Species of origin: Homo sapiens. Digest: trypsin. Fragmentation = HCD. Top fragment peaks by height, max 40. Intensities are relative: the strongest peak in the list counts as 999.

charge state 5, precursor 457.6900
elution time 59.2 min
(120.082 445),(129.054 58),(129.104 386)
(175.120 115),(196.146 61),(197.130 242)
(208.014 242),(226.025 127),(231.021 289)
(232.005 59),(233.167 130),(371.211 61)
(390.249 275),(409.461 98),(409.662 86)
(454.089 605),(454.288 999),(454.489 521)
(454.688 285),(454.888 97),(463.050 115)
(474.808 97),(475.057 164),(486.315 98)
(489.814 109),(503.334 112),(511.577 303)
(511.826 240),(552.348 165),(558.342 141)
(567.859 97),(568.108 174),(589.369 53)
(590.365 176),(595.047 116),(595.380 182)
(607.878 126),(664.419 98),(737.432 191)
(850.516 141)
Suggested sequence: QLFLKAQKIVHKLFSLSKR, probability 0.99
Modifications: none | Formula: C108H182N30O24 | Matched intensity: 65% | Bonds covered: 13 of 18 | Observed mass: 2283.414 Da | Order taken from the database: Q1-L2, F3-L4, A6-K8, S17-K18
Peaks accounted for: [(120.082, "imm. F"), (175.120, "y1+"), (371.211, "b3-H2O+"), (390.249, "y3+"), (409.461, "y17^5"), (409.662, "y17^5 isotope"), (454.089, "prec-H2O^5"), (454.288, "prec-NH3^5"), (454.489, "prec-NH3^5 isotope"), (454.688, "prec-NH3^5 2nd isotope"), (454.888, "prec-NH3^5 3rd isotope"), (486.315, "y4-NH3+"), (489.814, "y8++"), (503.334, "y4+"), (552.348, "y14+++"), (558.342, "y9++"), (590.365, "y5+"), (595.047, "y15+++"), (595.380, "y15+++ isotope"), (607.878, "y10++"), (664.419, "y11++"), (737.432, "y6+"), (850.516, "y7+")]